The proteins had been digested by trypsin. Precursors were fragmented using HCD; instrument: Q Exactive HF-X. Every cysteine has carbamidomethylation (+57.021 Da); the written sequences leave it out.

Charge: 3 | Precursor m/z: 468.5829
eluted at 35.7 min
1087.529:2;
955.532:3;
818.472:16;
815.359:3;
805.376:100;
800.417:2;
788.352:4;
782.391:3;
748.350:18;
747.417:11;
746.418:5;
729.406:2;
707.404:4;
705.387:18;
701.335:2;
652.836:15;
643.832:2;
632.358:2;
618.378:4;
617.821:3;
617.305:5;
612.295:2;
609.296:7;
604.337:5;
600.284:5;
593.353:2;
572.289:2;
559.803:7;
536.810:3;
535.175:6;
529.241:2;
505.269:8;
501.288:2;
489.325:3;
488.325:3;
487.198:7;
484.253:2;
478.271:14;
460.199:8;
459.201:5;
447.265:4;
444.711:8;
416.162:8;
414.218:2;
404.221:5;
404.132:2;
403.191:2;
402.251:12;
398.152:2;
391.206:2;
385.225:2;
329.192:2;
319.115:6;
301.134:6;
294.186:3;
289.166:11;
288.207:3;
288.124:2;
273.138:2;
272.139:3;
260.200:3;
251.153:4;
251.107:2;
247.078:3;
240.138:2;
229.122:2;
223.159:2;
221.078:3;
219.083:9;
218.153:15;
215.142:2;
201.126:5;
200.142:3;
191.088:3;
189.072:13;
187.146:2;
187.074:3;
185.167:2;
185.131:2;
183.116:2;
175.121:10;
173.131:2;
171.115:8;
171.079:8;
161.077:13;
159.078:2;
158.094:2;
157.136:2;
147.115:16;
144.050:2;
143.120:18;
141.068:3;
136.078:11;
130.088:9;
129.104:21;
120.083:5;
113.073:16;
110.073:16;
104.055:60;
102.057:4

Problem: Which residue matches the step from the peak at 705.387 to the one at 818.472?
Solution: Spacing 113.085 -> leucine or isoleucine (L/I), residue mass 113.084.

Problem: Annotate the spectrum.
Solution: 102.06: imm(E); 110.07: imm(H); 129.10: y1-18; 130.09: y1-17; 136.08: imm(Y); 143.12: a2; 147.12: y1; 171.12: b2; 200.14: y2-18; 201.13: y2-17; 218.15: y2; 288.12: int(TGE); 404.22: y4; 414.22: int(YHL); 416.16: int(DYH); 478.27: y9^2; 487.20: int(ADYH); 505.27: y5; 559.80: y10^2; 604.34: y6; 643.83: y12-18^2; 652.84: y12^2; 705.39: y7; 782.39: b7-18; 818.47: y8; 955.53: y9

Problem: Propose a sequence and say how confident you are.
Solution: VADYHLTVTGEAK
Confidence: 0.99